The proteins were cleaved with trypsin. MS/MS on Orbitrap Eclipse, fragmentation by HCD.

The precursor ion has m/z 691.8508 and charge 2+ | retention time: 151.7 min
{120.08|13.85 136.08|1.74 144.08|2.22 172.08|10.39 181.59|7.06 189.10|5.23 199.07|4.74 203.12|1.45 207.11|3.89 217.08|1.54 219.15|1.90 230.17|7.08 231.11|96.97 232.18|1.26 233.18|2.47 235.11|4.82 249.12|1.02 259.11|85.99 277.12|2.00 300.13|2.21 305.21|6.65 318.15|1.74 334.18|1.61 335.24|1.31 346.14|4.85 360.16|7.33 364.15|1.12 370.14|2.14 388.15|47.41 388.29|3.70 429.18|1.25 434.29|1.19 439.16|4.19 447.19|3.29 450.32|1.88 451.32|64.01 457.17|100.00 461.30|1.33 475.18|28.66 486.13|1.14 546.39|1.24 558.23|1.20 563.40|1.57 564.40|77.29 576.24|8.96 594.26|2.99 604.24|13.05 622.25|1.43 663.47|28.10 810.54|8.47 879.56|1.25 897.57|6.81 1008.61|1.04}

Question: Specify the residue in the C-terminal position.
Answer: Lysine [K].

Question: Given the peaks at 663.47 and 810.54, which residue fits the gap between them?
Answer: Observed difference: 147.07. Matching residue: phenylalanine (F). Residue mass: 147.07.

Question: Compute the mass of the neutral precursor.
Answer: Evaluating 2 × (m/z − 1.00728) gives 1381.687 Da.

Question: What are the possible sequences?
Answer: (ac)-S(ph)FESFVLK(tmtpro), 99%

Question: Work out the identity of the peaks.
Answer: 120.08 is imm F; 199.07 is int ES-H2O; 207.11 is int SF-CO; 217.08 is int ES; 235.11 is int SF; 249.12 is int FE-CO; 259.11 is b2-H3PO4; 277.12 is int FE; 305.21 is tag ion; 334.18 is int SFV; 346.14 is int FES-H2O; 364.15 is int FES; 388.15 is b3-H3PO4; 434.29 is y1-NH3; 451.32 is y1; 475.18 is b4-H3PO4; 486.13 is b3; 546.39 is y2-H2O; 564.40 is y2; 622.25 is b5-H3PO4; 663.47 is y3; 810.54 is y4; 879.56 is y5-H2O; 897.57 is y5; 1008.61 is y6-H2O

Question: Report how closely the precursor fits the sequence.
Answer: Calculation gives m/z 691.8500, hence an error of +1.1 ppm.

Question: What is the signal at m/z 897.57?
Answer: The ion y5 accounts for m/z 897.57: the last 5 residues (SFVLK), charge 1+.

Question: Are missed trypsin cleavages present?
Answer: Zero missed sites.